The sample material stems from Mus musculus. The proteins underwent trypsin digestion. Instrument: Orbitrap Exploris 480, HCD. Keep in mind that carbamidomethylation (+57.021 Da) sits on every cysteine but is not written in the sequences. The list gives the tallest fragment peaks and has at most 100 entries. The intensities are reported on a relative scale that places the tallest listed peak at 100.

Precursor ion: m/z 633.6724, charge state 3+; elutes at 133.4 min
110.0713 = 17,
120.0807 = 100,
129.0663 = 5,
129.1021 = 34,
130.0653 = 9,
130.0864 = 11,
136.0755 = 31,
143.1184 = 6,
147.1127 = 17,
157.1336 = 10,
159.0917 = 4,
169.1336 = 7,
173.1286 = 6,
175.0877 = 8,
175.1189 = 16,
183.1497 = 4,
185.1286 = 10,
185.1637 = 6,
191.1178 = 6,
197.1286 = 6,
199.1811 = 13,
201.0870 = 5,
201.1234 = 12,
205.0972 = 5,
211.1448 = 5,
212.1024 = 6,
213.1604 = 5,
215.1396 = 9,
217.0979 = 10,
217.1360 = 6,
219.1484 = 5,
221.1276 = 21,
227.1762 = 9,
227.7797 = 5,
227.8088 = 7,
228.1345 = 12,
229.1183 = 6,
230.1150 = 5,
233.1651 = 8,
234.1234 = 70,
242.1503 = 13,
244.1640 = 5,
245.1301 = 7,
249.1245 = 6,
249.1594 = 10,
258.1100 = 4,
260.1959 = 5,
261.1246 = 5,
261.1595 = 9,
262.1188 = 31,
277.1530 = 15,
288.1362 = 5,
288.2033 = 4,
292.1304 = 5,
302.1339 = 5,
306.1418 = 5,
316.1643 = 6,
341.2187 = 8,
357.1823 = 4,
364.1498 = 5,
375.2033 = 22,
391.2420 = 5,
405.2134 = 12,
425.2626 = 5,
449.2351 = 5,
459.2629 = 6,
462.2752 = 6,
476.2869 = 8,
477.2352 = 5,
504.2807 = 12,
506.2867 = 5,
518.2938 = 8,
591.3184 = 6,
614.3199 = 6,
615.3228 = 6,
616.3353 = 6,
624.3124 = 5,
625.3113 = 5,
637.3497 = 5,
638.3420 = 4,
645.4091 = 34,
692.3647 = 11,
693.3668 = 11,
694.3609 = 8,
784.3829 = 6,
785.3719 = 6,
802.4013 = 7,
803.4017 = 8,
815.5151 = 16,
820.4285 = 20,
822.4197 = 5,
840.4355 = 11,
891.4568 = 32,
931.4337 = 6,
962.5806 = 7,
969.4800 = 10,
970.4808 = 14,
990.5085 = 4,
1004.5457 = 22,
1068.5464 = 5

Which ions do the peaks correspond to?
y1 175.1189; y5 693.3668; y6 840.4355; y7 969.4800; y8 1068.5464; y9²⁺ 591.3184; b2 249.1245; b3 364.1498; b4 477.2352; a2 221.1276; int(QLV) 341.2187; int(YQL) 405.2134; imm(F) 120.0807; imm(Y) 136.0755

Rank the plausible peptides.
FTDLIQLVEFYQLNR (high)

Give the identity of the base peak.
m/z: 120.0807 | Ion: imm(F) | Description: the immonium ion of phenylalanine

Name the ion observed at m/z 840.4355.
Identity of m/z 840.4355: y6 - the last 6 residues (FYQLNR), charge 1+.

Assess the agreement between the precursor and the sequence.
The theoretical value, m/z 633.6719, yields a relative error of +0.8 ppm.

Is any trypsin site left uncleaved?
Zero missed sites.